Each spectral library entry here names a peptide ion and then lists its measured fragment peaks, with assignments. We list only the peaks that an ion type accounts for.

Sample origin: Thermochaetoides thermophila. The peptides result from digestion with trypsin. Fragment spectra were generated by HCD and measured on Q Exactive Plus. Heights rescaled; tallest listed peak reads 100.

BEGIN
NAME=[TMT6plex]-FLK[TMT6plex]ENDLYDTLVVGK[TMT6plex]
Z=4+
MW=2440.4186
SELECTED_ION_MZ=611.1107
433.296  100% y2
798.936  88% b9++
532.364  87% y3
849.459  77% b10++
840.454  65% b10-H2O++
659.891  58% b7++
603.349  57% b6++
631.433  34% y4
906.002  26% b11++
741.422  24% b8++
376.275  16% y1
136.075  16% immonium Y
896.997  13% b11-H2O++
230.170  8% whole tag
955.538  6% b12++
171.149  5% internal-VV-CO
279.097  4% internal-YD
424.293  4% b3++
266.685  4% y3++
488.814  3% b4++
120.080  3% immonium F
744.519  3% y5
199.071  3% internal-DT-H2O
545.835  2% b5++
199.144  2% internal-VV
217.081  2% internal-DT
676.386  2% y10++
790.426  2% b9-NH3++
614.406  2% y4-NH3
377.237  2% b1
END
Confidence: very high

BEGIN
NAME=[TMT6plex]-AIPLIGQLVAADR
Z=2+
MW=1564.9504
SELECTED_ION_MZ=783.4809
1152.671  100% y11
414.290  54% b2
301.206  46% b1
230.170  20% whole tag
175.119  20% y1
386.295  18% a2
829.452  14% y8
1265.755  12% y12
624.427  10% b4
273.212  9% a1
942.534  9% y9
737.512  7% b5
1035.673  5% b8
1391.844  4% b12
1055.620  4% y10
211.144  3% internal-IP
183.149  3% internal-IP-CO
1135.634  3% y11-NH3
794.533  3% b6
432.219  2% y4
622.392  2% internal-PLIGQL
299.171  2% internal-IGQ
531.284  2% y5
273.119  2% y2-NH3
644.371  2% y6
1134.741  2% b9
774.477  2% p-H2O++
END
Confidence: very high

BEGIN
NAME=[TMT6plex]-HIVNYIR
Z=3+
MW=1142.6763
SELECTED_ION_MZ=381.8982
367.228  100% b1
565.308  41% y4
230.169  31% whole tag
480.312  26% b2
339.233  20% a1
175.118  19% y1
664.376  15% y5
451.265  11% y3
250.118  10% internal-NY-CO
548.281  10% y4-NH3
136.075  8% immonium Y
184.118  8% b1++
271.176  7% y2-NH3
278.113  7% internal-NY
288.202  6% y2
452.317  5% a2
249.159  4% internal-YI-CO
214.118  4% internal-VN
158.092  3% y1-NH3
434.238  3% y3-NH3
110.071  3% immonium H
377.181  2% internal-VNY
391.197  2% internal-NYI
647.350  2% y5-NH3
579.380  2% b3
693.424  2% b4
277.154  2% internal-YI
112.087  1% immonium R-NH3
777.460  1% y6
240.660  1% b2++
END
Confidence: very high

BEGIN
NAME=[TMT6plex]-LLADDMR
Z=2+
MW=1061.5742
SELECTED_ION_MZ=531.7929
306.158  100% y2
757.428  59% b5
175.118  32% y1
230.169  24% whole tag
343.252  17% b1
642.400  15% b4
315.259  11% a1
158.092  9% y1-NH3
456.336  8% b2
421.186  7% y3
527.373  7% b3
289.132  5% y2-NH3
104.052  4% immonium M
112.086  2% immonium R-NH3
END
Confidence: very high

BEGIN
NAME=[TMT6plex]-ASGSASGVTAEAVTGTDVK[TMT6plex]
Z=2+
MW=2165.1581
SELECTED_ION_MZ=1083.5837
475.343  100% y2
1074.578  68% p-H2O++
849.486  60% y6
230.169  53% whole tag
846.451  52% b8
376.274  52% y1
1147.576  43% b11
1218.615  43% b12
748.441  35% y5
1320.716  35% y11
1019.596  35% y8
747.381  34% b7
1317.682  34% b13
947.496  32% b9
603.328  30% b5
301.206  24% b1
1219.662  24% y10
690.360  24% b6
532.291  21% b4
1691.824  20% b17
1018.533  20% b10
590.369  19% y3
388.238  15% b2
818.455  15% a8
1563.836  13% y14
445.259  12% b3
691.418  11% y4
1418.724  11% b14
273.212  10% a1
575.333  9% a5
1476.798  9% y13
929.487  6% b9-H2O
1475.757  5% b15
1119.580  5% a11
1000.519  5% b10-H2O
1289.684  5% a13
662.366  4% a6
1634.880  4% y15
1576.792  4% b16
831.479  3% y6-H2O
END
Confidence: very high